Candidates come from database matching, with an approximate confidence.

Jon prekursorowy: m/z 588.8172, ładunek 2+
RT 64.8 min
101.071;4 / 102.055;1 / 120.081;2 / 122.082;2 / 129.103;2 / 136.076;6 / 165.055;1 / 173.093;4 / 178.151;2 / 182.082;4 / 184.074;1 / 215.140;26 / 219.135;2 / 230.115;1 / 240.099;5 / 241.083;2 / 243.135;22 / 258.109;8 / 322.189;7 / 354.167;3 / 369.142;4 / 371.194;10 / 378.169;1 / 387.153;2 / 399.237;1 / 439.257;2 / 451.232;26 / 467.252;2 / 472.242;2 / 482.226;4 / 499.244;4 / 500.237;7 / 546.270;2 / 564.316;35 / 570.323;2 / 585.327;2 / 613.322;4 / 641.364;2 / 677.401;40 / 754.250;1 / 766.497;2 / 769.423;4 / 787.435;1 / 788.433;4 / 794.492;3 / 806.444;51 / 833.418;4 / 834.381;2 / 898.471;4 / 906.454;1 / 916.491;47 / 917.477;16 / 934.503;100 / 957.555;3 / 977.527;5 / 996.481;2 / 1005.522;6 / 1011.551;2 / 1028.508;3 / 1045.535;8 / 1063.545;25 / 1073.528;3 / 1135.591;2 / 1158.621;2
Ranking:
  LEQELIERF | confident
Mass error: +1.0 ppm
Bonds covered: 8 of 8
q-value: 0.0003
Protein's organism: Homo sapiens
Stretches of unproven order: none
Explained peaks:
- immonium Q, 101.071
- immonium E, 102.055
- immonium F, 120.081
- a2, 215.140
- int(EQ-CO), 230.115
- int(EQ-H2O), 240.099
- b2, 243.135
- int(EQ), 258.109
- y2, 322.189
- b3-NH3, 354.167
- int(EQE-H2O), 369.142
- b3, 371.194
- int(EQE), 387.153
- int(IER), 399.237
- y3, 451.232
- a4, 472.242
- b4-H2O, 482.226
- b4, 500.237
- y4, 564.316
- a5, 585.327
- b5, 613.322
- y5, 677.401
- y6-H2O, 788.433
- y6, 806.444
- y7-H2O, 916.491
- y7-NH3, 917.477
- y7, 934.503
- b8, 1011.551
- y8-H2O, 1045.535
- y8, 1063.545

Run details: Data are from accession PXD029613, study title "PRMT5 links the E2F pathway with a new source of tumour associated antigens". Taxonomy: Homo sapiens. Conditions of this sample: strain: HCT116; material: colon cancer cells. Peptides analyzed as is, no protease digest. Tandem mass spectra were obtained on Orbitrap Fusion Lumos.